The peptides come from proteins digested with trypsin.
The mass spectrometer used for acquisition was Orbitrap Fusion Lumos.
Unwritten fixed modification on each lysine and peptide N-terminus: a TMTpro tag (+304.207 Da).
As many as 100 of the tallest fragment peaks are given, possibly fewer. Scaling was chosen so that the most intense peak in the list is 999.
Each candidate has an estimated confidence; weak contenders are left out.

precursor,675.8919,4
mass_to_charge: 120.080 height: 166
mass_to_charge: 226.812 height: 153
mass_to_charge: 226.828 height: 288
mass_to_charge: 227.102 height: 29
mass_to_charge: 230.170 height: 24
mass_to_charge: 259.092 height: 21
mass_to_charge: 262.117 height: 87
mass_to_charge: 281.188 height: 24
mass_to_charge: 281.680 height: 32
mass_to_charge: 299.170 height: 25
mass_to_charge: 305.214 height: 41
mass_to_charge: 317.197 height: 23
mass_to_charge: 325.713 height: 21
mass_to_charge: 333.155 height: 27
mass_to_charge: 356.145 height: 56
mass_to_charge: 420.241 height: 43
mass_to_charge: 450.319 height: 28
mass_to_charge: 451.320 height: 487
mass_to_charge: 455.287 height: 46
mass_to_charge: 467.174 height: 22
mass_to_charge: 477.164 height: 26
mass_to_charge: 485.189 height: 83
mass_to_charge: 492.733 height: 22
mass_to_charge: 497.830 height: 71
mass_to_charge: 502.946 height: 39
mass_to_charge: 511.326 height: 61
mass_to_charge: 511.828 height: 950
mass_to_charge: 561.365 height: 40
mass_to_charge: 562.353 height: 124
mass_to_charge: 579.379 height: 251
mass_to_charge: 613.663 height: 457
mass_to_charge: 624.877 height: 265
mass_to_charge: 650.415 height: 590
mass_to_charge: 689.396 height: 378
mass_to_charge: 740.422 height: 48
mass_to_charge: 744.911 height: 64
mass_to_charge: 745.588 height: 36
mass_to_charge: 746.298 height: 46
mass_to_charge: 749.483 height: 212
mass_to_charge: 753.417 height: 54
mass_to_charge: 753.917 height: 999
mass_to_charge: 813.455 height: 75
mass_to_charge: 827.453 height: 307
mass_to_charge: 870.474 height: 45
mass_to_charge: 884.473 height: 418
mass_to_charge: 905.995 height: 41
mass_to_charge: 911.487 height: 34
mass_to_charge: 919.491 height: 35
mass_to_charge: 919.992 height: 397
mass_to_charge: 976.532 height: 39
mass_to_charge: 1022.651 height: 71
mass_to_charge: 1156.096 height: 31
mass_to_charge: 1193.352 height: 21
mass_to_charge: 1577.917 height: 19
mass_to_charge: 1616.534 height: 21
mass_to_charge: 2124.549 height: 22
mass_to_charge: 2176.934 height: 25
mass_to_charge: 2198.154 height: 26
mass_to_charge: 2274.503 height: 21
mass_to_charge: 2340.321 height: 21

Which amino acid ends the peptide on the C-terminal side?
Lysine, written K.

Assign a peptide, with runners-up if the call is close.
DKGLPEEEFNALVAQK
Est. probability: 99%

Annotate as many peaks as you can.
Imm-F at 120.080 | PE internal at 227.102 | EE internal at 259.092 | FN internal at 262.117 | y2-NH3++ at 281.680 | NAL internal at 299.170 | intact tag at 305.214 | y3-NH3++ at 317.197 | y3++ at 325.713 | FNA internal at 333.155 | PEE internal at 356.145 | b1 at 420.241 | y1 at 451.320 | b3++ at 455.287 | PEEE internal at 485.189 | b4++ at 511.828 | y2-H2O at 561.365 | y2-NH3 at 562.353 | y2 at 579.379 | b6++ at 624.877 | y3 at 650.415 | b7++ at 689.396 | b8-H2O++ at 744.911 | PEEEFN internal at 746.298 | y4 at 749.483 | b8++ at 753.917 | b9++ at 827.453 | b10++ at 884.473 | b11-NH3++ at 911.487 | b11++ at 919.992 | b12++ at 976.532 | b4 at 1022.651

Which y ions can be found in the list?
y1, y2, y3 and y4.

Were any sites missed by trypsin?
Total missed: 1 (after K2).

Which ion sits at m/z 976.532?
m/z 976.532 = b12++; the first 12 residues (DKGLPEEEFNAL), charge 2+.